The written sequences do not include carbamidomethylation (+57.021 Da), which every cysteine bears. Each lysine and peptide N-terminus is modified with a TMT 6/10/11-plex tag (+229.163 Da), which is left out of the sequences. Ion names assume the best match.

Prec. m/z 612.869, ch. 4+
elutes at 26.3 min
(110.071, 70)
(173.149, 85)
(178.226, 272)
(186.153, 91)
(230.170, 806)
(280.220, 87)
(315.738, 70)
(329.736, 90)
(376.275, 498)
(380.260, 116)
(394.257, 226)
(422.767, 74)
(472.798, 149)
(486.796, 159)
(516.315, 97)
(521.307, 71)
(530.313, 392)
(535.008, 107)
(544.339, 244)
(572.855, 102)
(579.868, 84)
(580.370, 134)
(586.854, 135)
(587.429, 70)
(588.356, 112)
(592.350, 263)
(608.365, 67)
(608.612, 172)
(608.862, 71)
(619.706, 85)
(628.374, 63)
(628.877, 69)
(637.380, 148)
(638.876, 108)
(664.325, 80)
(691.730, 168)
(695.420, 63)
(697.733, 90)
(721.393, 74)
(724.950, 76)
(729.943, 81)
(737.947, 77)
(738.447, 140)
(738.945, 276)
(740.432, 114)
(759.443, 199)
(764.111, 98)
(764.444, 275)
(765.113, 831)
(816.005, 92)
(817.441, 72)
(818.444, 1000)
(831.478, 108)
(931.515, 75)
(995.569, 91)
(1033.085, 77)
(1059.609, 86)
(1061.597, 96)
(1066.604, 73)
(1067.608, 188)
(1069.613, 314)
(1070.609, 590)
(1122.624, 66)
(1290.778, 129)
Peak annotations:
376.275: y1
592.350: y3
721.393: y4
818.444: y5
588.356: y6(2+)
638.876: y7(2+)
695.420: y8(2+)
831.478: y11(2+)
931.515: y13(2+)
587.429: b1
329.736: b2(2+)
394.257: b3(2+)
422.767: b4(2+)
486.796: b5(2+)
1059.609: b6
530.313: b6(2+)
586.854: b7(2+)
637.380: b8(2+)
816.005: b9(2+)
544.339: b9(3+)
619.706: b11(3+)
691.730: b13(3+)
521.307: b6-H2O(2+)
628.374: b8-H2O(2+)
608.365: prec-H2O(4+)
608.612: prec-NH3(4+)
230.170: intact tag
608.862: prec-NH3(4+)+i
628.877: b8-H2O(2+)+i
Rank 1: KAEGQSLTKPETDK [high]
Molecular formula: C96[13C]16H190N22[15N]4O33
Theoretical neutral mass: 2447.4407 Da
Share of listed intensity explained: 50%
Cleavages seen: 12 of 13
Source protein: Nuclear autoantigenic sperm protein (Nasp, Q66HD3)
Location: 158-171
Order taken from the database: T12-D13

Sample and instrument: Material from Rattus norvegicus was analysed. Thermal proteome profiling is applied to tissues from animals dosed with the histone deacetylase inhibitor panobinostat, and to whole blood, to map proteome-wide thermal stability and organ-specific target and off-target engagement. Samples heated across a temperature range are multiplexed with TMT10 labels, so each run holds several temperature points. Heated tissue or blood lysates processed with modified SP3, trypsin digestion, TMT10 labelling; shotgun LC-MS/MS on Q Exactive and Orbitrap Fusion Lumos. enzyme=trypsin. Fragmentation used: HCD.